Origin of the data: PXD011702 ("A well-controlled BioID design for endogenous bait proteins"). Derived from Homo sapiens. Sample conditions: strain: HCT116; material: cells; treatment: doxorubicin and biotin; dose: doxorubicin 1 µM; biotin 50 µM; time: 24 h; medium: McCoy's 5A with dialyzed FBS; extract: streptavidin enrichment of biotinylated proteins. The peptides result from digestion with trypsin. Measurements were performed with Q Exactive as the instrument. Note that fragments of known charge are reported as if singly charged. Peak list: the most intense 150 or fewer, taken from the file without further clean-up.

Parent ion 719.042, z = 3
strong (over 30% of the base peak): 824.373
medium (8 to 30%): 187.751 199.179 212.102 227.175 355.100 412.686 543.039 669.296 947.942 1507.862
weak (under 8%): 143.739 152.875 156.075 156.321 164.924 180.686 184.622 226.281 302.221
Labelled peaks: y1 at 156.075; y6 at 824.373; y6++ at 412.686; b2 at 227.175; a2 at 199.179; PN internal at 212.102
Sequence: LILSETSIFDVLPNFFYH (confidence 0.60)